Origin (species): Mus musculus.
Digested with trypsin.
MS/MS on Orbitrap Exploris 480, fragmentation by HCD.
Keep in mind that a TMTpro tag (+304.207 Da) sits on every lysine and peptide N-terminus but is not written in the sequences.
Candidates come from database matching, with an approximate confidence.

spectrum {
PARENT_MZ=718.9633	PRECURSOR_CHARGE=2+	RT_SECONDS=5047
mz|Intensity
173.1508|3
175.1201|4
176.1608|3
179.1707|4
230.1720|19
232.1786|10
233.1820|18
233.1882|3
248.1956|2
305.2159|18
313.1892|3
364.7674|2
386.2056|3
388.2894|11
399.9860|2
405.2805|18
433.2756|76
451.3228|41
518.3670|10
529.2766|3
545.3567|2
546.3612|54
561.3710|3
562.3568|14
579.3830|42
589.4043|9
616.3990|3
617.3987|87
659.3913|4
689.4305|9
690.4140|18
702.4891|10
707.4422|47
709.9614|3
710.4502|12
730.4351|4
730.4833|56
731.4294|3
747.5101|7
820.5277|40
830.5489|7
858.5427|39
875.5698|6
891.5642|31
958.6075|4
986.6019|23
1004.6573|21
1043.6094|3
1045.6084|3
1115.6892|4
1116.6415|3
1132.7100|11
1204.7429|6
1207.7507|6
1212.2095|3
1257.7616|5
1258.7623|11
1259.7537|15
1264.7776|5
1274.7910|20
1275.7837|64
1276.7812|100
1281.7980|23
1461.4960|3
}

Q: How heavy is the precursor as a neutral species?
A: 1435.912 Da, where the mass equals 2 times (m/z − 1.00728).

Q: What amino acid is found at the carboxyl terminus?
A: The residue is lysine (K).

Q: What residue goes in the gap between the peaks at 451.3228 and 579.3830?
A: Observed difference: 128.0602. Matching residue: glutamine (Q). Residue mass: 128.0586.

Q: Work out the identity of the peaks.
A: y(1) = 451.3228 | y(2) = 579.3830 | y(3) = 707.4422 | y(4) = 820.5277 | y(5) = 891.5642 | y(6) = 1004.6573 | b(1) = 433.2756 | b(2) = 546.3612 | b(3) = 617.3987 | b(4) = 730.4833 | b(5) = 858.5427 | b(6) = 986.6019 | y(2)-H2O = 561.3710 | y(2)-NH3 = 562.3568 | y(3)-H2O = 689.4305 | y(3)-NH3 = 690.4140 | a(1) = 405.2805 | a(2) = 518.3670 | a(3) = 589.4043 | a(4) = 702.4891 | a(5) = 830.5489 | a(6) = 958.6075 | parent-H2O^2 = 709.9614 | parent-NH3^2 = 710.4502 | int ALQ = 313.1892 | whole tag = 305.2159

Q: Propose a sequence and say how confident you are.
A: QLALQQK - near certain, 99%

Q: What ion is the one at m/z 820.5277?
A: m/z 820.5277 is identified as y(4), representing the last 4 residues (LQQK), charge 1+.

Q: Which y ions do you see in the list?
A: y1, y2, y3, y4, y5 and y6.